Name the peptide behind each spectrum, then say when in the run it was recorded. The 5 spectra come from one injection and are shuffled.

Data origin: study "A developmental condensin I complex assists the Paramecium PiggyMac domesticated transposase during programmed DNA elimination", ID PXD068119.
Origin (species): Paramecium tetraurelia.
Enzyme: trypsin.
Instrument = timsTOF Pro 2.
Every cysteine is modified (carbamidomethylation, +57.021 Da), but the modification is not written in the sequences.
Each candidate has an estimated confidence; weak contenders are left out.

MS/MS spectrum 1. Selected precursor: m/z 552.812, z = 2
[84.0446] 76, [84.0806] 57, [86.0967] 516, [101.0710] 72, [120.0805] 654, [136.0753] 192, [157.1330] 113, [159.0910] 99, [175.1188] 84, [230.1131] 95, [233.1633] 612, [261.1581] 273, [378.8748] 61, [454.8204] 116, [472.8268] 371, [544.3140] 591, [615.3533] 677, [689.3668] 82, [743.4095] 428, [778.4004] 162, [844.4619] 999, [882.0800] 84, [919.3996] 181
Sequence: FLTQAGAIQR (0.99)
Peaks accounted for: 84.0446 imm(Q-NH3), 86.0967 imm(L/I), 101.0710 imm(Q), 120.0805 imm(F), 175.1188 y1, 230.1131 internal-TQ, 233.1633 a2, 261.1581 b2, 544.3140 y5, 615.3533 y6, 689.3668 b7, 743.4095 y7, 844.4619 y8
Elution time: 34.5 minutes

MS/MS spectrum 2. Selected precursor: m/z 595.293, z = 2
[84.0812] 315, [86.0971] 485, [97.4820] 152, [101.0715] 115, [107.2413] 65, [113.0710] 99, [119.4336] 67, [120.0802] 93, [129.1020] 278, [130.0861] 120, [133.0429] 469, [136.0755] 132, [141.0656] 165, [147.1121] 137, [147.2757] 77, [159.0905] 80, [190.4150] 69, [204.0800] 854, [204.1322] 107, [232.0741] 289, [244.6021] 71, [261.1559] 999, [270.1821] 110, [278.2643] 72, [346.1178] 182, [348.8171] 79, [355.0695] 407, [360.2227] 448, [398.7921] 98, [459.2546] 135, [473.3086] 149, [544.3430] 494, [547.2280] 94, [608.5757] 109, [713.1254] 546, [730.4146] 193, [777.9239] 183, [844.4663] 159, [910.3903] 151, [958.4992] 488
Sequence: CANNWALVGGK (0.99)
Peaks accounted for: 84.0812 imm(K-NH3), 86.0971 imm(L/I), 129.1020 y1-H2O, 130.0861 y1-NH3, 133.0429 a1, 147.1121 y1, 159.0905 imm(W), 204.0800 a2, 204.1322 y2, 232.0741 b2, 261.1559 y3, 270.1821 internal-LVG, 346.1178 b3, 360.2227 y4, 473.3086 y5, 544.3430 y6, 730.4146 y7, 844.4663 y8, 958.4992 y9
Elution time: 40.9 minutes

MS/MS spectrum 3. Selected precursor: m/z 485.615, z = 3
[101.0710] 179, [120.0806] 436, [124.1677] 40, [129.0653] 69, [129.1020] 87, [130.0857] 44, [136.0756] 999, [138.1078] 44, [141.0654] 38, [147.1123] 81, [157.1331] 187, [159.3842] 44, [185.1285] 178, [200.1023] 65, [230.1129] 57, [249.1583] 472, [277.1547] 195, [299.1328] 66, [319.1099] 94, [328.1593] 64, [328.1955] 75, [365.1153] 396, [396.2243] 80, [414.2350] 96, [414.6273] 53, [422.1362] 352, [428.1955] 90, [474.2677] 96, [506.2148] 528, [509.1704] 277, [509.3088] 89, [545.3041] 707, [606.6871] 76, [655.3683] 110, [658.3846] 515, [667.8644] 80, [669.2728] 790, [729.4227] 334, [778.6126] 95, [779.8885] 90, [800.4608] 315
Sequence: LATQIQAALAQQAK (0.99)
Peaks accounted for: 101.0710 imm(Q), 129.1020 y1-H2O, 130.0857 y1-NH3, 147.1123 y1, 157.1331 a2, 185.1285 b2, 328.1593 internal-AQQ, 328.1955 y3-H2O, 396.2243 b4-H2O, 414.2350 b4, 474.2677 y4, 509.3088 b5-H2O, 545.3041 y5, 655.3683 b6, 658.3846 y6, 729.4227 y7, 800.4608 y8
Elution time: 48.0 minutes

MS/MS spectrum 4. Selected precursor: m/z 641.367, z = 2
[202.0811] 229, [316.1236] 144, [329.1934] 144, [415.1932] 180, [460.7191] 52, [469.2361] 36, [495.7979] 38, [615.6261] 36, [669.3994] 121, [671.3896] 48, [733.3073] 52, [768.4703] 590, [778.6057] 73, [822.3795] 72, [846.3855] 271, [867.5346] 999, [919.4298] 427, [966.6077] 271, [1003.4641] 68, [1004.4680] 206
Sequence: NSNVVVNLLGPR (0.99)
Peaks accounted for: 202.0811 b2, 316.1236 b3, 329.1934 y3, 415.1932 b4, 669.3994 y6, 768.4703 y7, 867.5346 y8, 966.6077 y9
Elution time: 57.9 minutes

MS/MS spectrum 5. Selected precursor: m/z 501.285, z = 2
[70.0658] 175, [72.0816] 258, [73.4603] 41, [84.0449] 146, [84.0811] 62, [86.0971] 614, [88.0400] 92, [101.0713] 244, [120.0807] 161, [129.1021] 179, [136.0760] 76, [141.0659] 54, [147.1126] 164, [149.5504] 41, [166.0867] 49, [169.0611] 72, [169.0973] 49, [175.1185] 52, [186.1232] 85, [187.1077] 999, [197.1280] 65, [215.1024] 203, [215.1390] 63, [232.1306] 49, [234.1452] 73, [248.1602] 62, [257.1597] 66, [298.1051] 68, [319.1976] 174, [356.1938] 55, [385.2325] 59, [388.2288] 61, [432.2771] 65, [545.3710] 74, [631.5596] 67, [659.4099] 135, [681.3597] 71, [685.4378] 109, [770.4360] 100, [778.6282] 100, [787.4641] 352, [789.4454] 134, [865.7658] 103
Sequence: DVQNIIATK (0.99)
Peaks accounted for: 72.0816 imm(V), 84.0449 imm(Q-NH3), 84.0811 imm(K-NH3), 86.0971 imm(L/I), 88.0400 a1, 101.0713 imm(Q), 129.1021 y1-H2O, 147.1126 y1, 187.1077 a2, 215.1024 b2, 248.1602 y2, 319.1976 y3, 356.1938 internal-QNI, 385.2325 y7-H2O++, 432.2771 y4, 545.3710 y5, 659.4099 y6, 770.4360 y7-NH3, 787.4641 y7
Elution time: 38.4 minutes